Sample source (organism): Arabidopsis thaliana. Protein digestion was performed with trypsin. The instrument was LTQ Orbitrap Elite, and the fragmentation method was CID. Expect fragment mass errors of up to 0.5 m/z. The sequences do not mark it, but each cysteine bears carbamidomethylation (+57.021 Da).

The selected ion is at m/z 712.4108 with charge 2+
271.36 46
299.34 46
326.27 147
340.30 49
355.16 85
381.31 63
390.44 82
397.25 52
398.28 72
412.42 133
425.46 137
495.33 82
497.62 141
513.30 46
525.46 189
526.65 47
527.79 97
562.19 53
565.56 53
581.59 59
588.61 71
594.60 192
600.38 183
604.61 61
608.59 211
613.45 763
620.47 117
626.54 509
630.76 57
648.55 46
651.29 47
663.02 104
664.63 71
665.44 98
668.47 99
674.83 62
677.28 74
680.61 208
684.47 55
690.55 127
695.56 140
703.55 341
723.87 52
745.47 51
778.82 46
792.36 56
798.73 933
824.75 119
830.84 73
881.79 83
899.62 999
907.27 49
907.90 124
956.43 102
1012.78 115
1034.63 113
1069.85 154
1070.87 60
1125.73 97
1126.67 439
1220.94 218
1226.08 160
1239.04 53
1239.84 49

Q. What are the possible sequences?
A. VVVGGITPTPLGEGK 0.99

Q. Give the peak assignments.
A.
| m/z | ion |
|---|---|
| 355.16 | b4 |
| 390.44 | y4 |
| 412.42 | b5 |
| 497.62 | a6 |
| 525.46 | b6 |
| 526.65 | b6 isotope |
| 600.38 | y6 |
| 608.59 | b7-H2O |
| 613.45 | y13++ |
| 626.54 | b7 |
| 663.02 | y14++ |
| 684.47 | y7-NH3 |
| 695.56 | a8 |
| 703.55 | precursor-H2O++ |
| 798.73 | y8 |
| 824.75 | b9 |
| 899.62 | y9 |
| 1012.78 | y10 |
| 1034.63 | b11 |
| 1069.85 | y11 |
| 1070.87 | y11 isotope |
| 1126.67 | y12 |
| 1220.94 | b13 |

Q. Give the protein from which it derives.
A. Formate--tetrahydrofolate ligase (THFS, Q9SPK5), residues 70 to 84 (shared; other genes: 3).

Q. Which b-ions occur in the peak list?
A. b4, b5, b6, b7, b9, b11 and b13.